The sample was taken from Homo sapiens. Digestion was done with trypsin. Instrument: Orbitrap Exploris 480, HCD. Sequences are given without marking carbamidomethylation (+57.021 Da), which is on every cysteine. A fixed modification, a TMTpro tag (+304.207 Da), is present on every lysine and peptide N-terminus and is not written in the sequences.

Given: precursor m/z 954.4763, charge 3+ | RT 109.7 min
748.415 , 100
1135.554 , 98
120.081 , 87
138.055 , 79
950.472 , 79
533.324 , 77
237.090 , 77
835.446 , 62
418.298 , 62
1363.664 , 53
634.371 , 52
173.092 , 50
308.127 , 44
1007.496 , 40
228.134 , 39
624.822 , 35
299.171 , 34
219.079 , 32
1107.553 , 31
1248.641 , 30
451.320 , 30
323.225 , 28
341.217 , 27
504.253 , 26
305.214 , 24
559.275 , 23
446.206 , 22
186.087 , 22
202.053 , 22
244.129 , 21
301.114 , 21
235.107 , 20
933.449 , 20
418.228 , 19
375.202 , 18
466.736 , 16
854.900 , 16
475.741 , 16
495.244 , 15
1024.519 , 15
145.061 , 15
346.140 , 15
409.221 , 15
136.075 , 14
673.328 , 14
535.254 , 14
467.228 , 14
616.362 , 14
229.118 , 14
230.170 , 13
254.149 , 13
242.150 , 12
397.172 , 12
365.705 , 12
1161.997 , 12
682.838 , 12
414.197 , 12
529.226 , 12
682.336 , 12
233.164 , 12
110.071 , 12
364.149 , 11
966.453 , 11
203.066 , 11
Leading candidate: LDTNSDGQLDFSEFLNLIGGLAM[Oxidation]A - 99%
Chemical formula: C119[13C]7H198N28[15N]2O43S; Mass error: -1.9 ppm; Bonds covered: 13 of 23; Observed mass: 2860.407 Da; Peptide ends: one end was not made by the enzyme; Residues whose order the peaks leave open: F11-I18, G19-L21, M23-A24
Annotated peaks: y2 = 237.090 | y3 = 308.127 | y6 = 535.254 | b1 = 418.298 | b2 = 533.324 | b3 = 634.371 | b4 = 748.415 | b5 = 835.446 | b6 = 950.472 | b7 = 1007.496 | b8 = 1135.554 | b9 = 1248.641 | b10 = 1363.664 | y2-CH4SO = 173.092 | y2-H2O = 219.079 | y3-CH4SO = 244.129 | b3-H2O = 616.362 | b6-NH3 = 933.449 | a8 = 1107.553 | int(GQ) = 186.087 | int(SD) = 203.066 | int(LN) = 228.134 | int(LD) = 229.118 | int(FS) = 235.107 | int(QL) = 242.150 | int(GQL) = 299.171 | int(DGQ) = 301.114 | int(LNL) = 341.217 | int(FSE-H2O) = 346.140 | int(FSE) = 364.149 | int(FLN) = 375.202 | int(DGQL) = 414.197 | immonium F = 120.081 | intact tag = 305.214